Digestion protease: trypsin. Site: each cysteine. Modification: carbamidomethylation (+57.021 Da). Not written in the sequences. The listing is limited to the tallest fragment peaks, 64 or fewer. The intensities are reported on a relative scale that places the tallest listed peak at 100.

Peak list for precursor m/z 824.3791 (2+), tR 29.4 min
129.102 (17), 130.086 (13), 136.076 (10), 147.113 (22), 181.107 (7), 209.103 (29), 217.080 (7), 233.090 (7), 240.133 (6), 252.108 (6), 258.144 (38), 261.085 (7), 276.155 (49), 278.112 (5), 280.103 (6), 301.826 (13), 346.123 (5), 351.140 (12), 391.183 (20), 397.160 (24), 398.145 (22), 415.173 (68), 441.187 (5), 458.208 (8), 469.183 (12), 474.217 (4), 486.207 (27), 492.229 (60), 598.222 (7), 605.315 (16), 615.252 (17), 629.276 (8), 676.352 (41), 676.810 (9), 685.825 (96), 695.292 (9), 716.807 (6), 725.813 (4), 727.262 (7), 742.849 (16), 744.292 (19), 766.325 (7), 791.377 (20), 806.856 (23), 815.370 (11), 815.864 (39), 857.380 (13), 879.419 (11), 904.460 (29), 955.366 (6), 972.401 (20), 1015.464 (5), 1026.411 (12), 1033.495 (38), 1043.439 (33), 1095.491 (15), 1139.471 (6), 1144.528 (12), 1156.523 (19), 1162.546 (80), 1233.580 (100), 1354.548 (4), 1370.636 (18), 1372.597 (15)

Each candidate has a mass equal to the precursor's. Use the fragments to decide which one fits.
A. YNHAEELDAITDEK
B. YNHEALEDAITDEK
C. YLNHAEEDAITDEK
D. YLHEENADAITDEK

Select A (YNHAEELDAITDEK). b and y ions that find a matching peak: 24 for A, 20 for B, 14 for C and 13 for D.

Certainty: confident
Matched peaks:
mz,ion
147.113,y1
276.155,y2
391.183,y3
492.229,y4
605.315,y5
676.352,y6
791.377,y7
904.460,y8
1033.495,y9
1162.546,y10
1233.580,y11
1370.636,y12
685.825,y12++
742.849,y13++
278.112,b2
415.173,b3
486.207,b4
615.252,b5
744.292,b6
857.380,b7
972.401,b8
1043.439,b9
1156.523,b10
1372.597,b12
129.102,y1-H2O
130.086,y1-NH3
258.144,y2-H2O
474.217,y4-H2O
1144.528,y10-H2O
676.810,y12-H2O++
261.085,b2-NH3
397.160,b3-H2O
398.145,b3-NH3
469.183,b4-NH3
598.222,b5-NH3
727.262,b6-NH3
955.366,b8-NH3
1026.411,b9-NH3
815.370,prec-H2O++
815.864,prec-NH3++
181.107,internal HA-CO
209.103,internal HA
217.080,internal TD
252.108,internal NH
346.123,internal TDE
136.076,Imm-Y